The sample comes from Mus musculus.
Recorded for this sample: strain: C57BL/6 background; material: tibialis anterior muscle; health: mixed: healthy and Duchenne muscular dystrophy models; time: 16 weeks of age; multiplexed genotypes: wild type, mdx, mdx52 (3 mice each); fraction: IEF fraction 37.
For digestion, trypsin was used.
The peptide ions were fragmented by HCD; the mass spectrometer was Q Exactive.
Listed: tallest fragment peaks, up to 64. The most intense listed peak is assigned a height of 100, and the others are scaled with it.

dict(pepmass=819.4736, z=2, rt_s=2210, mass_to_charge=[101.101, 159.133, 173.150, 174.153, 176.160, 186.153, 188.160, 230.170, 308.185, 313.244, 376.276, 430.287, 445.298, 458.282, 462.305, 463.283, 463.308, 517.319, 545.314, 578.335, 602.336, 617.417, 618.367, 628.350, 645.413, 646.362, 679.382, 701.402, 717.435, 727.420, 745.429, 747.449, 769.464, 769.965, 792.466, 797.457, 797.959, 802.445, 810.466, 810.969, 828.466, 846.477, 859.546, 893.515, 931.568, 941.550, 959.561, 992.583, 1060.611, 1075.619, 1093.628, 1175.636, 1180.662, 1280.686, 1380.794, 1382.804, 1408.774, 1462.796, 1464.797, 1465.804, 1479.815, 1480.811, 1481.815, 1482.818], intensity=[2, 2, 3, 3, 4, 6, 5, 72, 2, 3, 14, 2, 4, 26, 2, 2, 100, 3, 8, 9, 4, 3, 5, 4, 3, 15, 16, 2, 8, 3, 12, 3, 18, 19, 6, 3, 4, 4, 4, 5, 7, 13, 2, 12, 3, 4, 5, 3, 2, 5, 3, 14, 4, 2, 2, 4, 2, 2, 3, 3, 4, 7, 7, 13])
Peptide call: [TMT6plex]-K[Succinyl]STVTITDSK[TMT6plex]
Probability correct: 90%
Lower-ranked matches: n/a
Chemical formula: C65[13C]8H126N14[15N]2O25 | Precursor mass error: +2.3 ppm | Share of listed intensity explained: 73% | Precursor neutral mass: 1636.933 Da
Peak annotations: 376.276 [y1], 463.308 [y2], 578.335 [y3], 679.382 [y4], 792.466 [y5], 893.515 [y6], 992.583 [y7], 1093.628 [y8], 1180.662 [y9], 458.282 [b1], 545.314 [b2], 646.362 [b3], 745.429 [b4], 846.477 [b5], 959.561 [b6], 1060.611 [b7], 1175.636 [b8], 445.298 [y2-H2O], 1075.619 [y8-H2O], 628.350 [b3-H2O], 727.420 [b4-H2O], 828.466 [b5-H2O], 941.550 [b6-H2O], 430.287 [a1], 517.319 [a2], 618.367 [a3], 717.435 [a4], 931.568 [a6], 810.466 [precursor-H2O++], 230.170 [intact tag], 810.969 [precursor-H2O++ 13C]